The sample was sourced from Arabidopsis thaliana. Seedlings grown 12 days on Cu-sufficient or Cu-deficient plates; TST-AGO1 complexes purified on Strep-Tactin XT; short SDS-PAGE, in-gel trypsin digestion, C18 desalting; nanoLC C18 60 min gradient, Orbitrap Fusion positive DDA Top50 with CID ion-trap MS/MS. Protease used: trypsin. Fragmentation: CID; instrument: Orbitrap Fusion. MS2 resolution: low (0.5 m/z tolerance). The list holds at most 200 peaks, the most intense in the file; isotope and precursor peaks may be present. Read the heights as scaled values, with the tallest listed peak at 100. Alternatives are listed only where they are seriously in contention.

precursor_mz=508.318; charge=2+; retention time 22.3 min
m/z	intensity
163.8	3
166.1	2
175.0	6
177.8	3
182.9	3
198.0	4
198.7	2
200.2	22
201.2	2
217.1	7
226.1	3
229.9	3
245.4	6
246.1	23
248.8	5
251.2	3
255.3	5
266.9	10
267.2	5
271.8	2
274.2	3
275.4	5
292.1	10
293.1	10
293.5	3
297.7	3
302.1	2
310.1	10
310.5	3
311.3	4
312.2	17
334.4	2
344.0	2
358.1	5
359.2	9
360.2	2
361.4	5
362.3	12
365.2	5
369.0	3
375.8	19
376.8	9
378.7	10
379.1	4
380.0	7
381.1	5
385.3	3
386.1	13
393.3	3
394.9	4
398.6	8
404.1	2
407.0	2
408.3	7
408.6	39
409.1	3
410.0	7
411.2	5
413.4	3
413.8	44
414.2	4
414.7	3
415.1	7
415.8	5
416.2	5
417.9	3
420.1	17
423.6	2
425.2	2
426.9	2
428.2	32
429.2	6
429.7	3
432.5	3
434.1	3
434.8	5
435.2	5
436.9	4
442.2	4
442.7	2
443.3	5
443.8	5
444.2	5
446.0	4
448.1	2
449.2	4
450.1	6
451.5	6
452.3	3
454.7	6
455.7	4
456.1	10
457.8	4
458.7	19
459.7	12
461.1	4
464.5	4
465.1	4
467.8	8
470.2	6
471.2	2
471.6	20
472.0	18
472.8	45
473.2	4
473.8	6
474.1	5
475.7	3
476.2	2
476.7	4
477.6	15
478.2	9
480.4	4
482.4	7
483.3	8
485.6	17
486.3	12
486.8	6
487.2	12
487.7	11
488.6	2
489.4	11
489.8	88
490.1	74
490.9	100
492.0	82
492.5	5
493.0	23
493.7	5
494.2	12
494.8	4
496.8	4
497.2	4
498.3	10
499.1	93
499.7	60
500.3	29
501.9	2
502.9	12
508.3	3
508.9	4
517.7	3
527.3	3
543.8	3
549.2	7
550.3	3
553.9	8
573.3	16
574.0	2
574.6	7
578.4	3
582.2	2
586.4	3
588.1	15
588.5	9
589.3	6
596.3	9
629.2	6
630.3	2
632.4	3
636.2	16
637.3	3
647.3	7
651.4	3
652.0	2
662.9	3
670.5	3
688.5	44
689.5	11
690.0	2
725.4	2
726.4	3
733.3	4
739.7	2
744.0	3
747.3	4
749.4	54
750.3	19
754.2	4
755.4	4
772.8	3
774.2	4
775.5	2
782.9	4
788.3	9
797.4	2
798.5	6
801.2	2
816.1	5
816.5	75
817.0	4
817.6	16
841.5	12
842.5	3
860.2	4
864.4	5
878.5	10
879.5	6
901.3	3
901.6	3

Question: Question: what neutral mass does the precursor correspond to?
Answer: First m/z − 1.00728, then × 2: 1014.621 Da.

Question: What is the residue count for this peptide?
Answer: The peptide is 9 residues long.

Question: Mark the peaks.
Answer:
  246.1 y2+
  359.2 y3+
  573.3 y5+
  688.5 y6+
  816.5 y7+
  408.6 y7++
  472.8 y8++
  200.2 b2+
  443.3 b4+
  841.5 b8+
  499.1 parent-H2O++
  360.2 y3+ M+1
  689.5 y6+ M+1
  842.5 b8+ M+1

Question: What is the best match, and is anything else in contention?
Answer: AKKDTLLAR, high, 99%

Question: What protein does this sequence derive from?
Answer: Membrane-associated protein VIPP1, chloroplastic (VIPP1, O80796), residues 205 to 213; number of other genes with the same peptide: 4.

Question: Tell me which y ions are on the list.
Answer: y2, y3, y5, y6, y7 and y8.

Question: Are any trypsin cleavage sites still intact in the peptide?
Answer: 2; cleavage was missed after K2 and K3.